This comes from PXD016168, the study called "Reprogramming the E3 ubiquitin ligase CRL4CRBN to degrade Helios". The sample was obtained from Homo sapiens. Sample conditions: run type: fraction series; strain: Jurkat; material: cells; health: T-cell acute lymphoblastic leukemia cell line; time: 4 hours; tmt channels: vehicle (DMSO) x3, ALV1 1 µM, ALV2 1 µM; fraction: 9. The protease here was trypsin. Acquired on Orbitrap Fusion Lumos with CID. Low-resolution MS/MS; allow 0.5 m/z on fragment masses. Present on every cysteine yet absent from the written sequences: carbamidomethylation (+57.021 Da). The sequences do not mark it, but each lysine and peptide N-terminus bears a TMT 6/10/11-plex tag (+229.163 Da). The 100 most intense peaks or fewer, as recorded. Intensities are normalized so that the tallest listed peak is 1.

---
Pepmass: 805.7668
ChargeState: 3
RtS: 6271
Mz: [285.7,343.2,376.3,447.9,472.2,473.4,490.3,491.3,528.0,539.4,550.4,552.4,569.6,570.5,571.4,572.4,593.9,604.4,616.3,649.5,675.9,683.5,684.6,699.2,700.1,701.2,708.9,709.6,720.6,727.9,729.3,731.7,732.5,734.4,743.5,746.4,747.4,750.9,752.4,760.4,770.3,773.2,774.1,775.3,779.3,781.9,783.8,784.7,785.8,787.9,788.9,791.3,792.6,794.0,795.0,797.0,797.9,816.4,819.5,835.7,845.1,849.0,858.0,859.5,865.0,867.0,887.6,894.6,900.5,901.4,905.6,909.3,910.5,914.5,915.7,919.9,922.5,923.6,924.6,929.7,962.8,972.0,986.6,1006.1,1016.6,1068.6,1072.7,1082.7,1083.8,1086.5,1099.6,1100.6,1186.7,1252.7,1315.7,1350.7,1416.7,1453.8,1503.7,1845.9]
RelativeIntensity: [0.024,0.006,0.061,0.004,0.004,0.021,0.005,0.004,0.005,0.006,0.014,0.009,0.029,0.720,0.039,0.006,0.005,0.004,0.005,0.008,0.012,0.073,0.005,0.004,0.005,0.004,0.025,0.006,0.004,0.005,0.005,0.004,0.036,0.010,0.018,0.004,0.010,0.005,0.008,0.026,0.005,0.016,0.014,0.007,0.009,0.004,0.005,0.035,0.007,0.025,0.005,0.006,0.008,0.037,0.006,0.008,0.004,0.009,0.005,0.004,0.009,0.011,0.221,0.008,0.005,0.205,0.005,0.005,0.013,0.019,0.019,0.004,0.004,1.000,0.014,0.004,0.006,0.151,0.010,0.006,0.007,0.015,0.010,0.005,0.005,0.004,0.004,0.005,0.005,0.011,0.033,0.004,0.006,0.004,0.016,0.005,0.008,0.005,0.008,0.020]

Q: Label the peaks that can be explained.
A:
- 376.3: y1+ +K
- 473.4: y2+ +P
- 570.5: y3+ +P
- 285.7: y3++
- 683.5: y4+ +L
- 784.7: y5+ +T
- 760.4: b4+
- 1099.6: b7+ +PEL
- 708.9: b10++ +SET
- 867.0: b13++ +SQT
- 1845.9: b14+ +L
- 923.6: b14++
- 858.0: b13-H2O++
- 914.5: b14-H2O++
- 732.5: a4+
- 571.4: y3+ isotope
- 684.6: y4+ isotope
- 785.8: y5+ isotope

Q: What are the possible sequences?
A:
* LECQPELSETSQTLPPK (prob. 0.99)